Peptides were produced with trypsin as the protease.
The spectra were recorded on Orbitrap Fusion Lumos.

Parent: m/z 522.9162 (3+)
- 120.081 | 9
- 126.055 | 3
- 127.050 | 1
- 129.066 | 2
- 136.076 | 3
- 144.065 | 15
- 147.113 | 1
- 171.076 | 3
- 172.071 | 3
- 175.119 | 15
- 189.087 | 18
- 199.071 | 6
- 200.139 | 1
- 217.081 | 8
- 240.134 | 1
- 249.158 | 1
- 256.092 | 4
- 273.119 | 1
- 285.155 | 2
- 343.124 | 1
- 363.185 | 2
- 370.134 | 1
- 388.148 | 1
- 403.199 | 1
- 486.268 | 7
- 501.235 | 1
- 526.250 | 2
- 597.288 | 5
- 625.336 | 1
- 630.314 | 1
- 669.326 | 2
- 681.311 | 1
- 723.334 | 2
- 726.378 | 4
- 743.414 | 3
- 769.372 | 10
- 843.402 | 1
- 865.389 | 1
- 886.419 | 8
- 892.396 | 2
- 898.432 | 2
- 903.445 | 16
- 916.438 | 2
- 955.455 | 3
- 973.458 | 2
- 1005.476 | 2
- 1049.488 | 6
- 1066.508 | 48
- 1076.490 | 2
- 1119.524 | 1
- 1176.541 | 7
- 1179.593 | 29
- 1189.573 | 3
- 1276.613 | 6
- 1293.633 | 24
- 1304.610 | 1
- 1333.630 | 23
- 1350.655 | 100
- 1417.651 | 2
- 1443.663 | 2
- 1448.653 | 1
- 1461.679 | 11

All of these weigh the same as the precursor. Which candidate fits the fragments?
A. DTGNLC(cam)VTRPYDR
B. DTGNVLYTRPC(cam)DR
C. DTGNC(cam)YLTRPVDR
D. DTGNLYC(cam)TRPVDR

DTGNLYC(cam)TRPVDR, choice D. The matched b and y ions number 8 for A, 6 for B, 8 for C and 11 for D.

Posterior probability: 99%
Peaks accounted for: Imm-Y 136.08, GN internal 172.07, y1 175.12, a2 189.09, b2-H2O 199.07, b2 217.08, b3-H2O 256.09, y2-NH3 273.12, GNL internal 285.16, b4-H2O 370.13, b4 388.15, y4 486.27, b5 501.24, y5-NH3 625.34, y6 743.41, y7-NH3 886.42, y7 903.45, y8-NH3 1049.49, y8 1066.51, y9 1179.59, y10-NH3 1276.61, y10 1293.63, y11-NH3 1333.63, y11 1350.66
Probably co-isolated: AGFTAAYSEK, charge 2, m/z 522.75; its peaks: b2 129.07, y1 147.11, y3 363.19, y4 526.25, y5 597.29, y7 769.37, y8 916.44, y9 973.46